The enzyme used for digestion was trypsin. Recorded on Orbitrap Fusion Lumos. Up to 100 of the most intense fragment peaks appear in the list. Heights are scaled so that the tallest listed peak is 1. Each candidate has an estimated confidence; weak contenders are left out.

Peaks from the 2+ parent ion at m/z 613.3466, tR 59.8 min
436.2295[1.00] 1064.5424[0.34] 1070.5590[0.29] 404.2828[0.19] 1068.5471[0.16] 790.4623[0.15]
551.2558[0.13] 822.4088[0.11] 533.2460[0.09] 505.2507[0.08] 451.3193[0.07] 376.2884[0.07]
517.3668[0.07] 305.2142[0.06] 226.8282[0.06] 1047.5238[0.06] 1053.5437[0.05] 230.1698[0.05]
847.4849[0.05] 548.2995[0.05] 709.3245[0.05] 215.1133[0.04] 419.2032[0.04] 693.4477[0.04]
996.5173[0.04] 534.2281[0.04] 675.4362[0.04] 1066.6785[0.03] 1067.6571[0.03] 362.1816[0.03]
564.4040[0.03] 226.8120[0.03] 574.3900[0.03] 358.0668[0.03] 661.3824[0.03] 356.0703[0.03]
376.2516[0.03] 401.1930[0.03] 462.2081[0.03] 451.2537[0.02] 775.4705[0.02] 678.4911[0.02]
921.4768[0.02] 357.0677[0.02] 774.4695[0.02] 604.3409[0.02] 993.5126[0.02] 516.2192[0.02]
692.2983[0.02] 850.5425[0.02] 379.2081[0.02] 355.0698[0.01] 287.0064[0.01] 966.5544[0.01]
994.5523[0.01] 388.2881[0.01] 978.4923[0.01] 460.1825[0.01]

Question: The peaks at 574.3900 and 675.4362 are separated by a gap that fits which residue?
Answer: The peaks are 101.0462 apart, matching threonine (T) with residue mass 101.0477.

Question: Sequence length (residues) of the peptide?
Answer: Number of residues: 9.

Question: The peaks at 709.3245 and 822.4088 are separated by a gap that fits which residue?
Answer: The match is leucine or isoleucine (L/I): gap 113.0843, residue mass 113.0841.

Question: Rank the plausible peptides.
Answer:
1. [TMTpro]-VLGTDGFGR	near certain

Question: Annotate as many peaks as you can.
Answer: 215.1133 [y(2)-NH3] | 305.2142 [intact tag] | 362.1816 [y(3)-NH3] | 376.2884 [a(1)] | 379.2081 [y(3)] | 404.2828 [b(1)] | 419.2032 [y(4)-NH3] | 436.2295 [y(4)] | 517.3668 [b(2)] | 533.2460 [y(5)-H2O] | 534.2281 [y(5)-NH3] | 551.2558 [y(5)] | 574.3900 [b(3)] | 604.3409 [p-H2O²⁺] | 675.4362 [b(4)] | 692.2983 [y(7)-NH3] | 709.3245 [y(7)] | 790.4623 [b(5)] | 822.4088 [y(8)] | 847.4849 [b(6)] | 966.5544 [a(7)] | 994.5523 [b(7)]

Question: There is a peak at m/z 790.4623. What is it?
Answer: m/z 790.4623 = b(5); the first 5 residues (VLGTD), charge 1+.